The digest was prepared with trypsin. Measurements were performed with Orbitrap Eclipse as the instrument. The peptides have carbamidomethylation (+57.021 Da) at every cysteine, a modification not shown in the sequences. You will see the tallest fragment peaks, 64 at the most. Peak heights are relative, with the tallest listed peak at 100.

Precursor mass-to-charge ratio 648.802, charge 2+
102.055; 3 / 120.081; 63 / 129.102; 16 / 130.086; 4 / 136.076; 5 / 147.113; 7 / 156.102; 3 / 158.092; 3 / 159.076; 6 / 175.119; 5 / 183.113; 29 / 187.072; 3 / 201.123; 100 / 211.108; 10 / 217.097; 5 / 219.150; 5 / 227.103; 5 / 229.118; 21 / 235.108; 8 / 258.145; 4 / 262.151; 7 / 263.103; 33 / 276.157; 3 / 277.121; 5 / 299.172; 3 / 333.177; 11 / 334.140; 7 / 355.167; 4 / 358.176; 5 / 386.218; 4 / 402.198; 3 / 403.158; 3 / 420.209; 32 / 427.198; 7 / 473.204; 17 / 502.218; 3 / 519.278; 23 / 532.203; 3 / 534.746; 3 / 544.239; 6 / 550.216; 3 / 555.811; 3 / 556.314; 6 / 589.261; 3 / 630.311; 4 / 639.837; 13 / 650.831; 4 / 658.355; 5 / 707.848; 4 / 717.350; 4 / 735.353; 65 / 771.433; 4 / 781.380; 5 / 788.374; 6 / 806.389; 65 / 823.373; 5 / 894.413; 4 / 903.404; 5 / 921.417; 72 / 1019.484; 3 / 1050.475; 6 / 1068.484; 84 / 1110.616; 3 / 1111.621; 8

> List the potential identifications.
EVFDASEVSGEK
Assignment confidence: 99%
Other candidates: n/a

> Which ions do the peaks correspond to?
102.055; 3 a1 / 120.081; 63 imm F / 129.102; 16 y1-H2O / 130.086; 4 y1-NH3 / 136.076; 5 ? / 147.113; 7 y1 / 156.102; 3 ? / 158.092; 3 ? / 159.076; 6 internal AS / 175.119; 5 ? / 183.113; 29 ? / 187.072; 3 internal DA / 201.123; 100 a2 / 211.108; 10 b2-H2O / 217.097; 5 ? / 219.150; 5 ? / 227.103; 5 ? / 229.118; 21 b2 / 235.108; 8 internal FD-CO / 258.145; 4 y2-H2O / 262.151; 7 ? / 263.103; 33 internal FD / 276.157; 3 y2 / 277.121; 5 ? / 299.172; 3 ? / 333.177; 11 y3 / 334.140; 7 internal FDA / 355.167; 4 ? / 358.176; 5 b3-H2O / 386.218; 4 ? / 402.198; 3 y4-H2O / 403.158; 3 ? / 420.209; 32 y4 / 427.198; 7 ? / 473.204; 17 b4-H2O / 502.218; 3 ? / 519.278; 23 y5 / 532.203; 3 ? / 534.746; 3 y10(2+) / 544.239; 6 b5-H2O / 550.216; 3 ? / 555.811; 3 ? / 556.314; 6 ? / 589.261; 3 ? / 630.311; 4 y6-H2O / 639.837; 13 ? / 650.831; 4 ? / 658.355; 5 ? / 707.848; 4 ? / 717.350; 4 ? / 735.353; 65 y7 / 771.433; 4 ? / 781.380; 5 ? / 788.374; 6 y8-H2O / 806.389; 65 y8 / 823.373; 5 ? / 894.413; 4 ? / 903.404; 5 y9-H2O / 921.417; 72 y9 / 1019.484; 3 ? / 1050.475; 6 y10-H2O / 1068.484; 84 y10 / 1110.616; 3 ? / 1111.621; 8 ?

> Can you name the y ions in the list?
y1, y2, y3, y4, y5, y7, y8, y9 and y10.

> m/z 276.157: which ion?
Peak at m/z 276.157, assigned y2: the last 2 residues (EK), charge 1+.

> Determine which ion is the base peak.
m/z 201.123 is a2: the first 2 residues (EV), charge 1+, minus CO.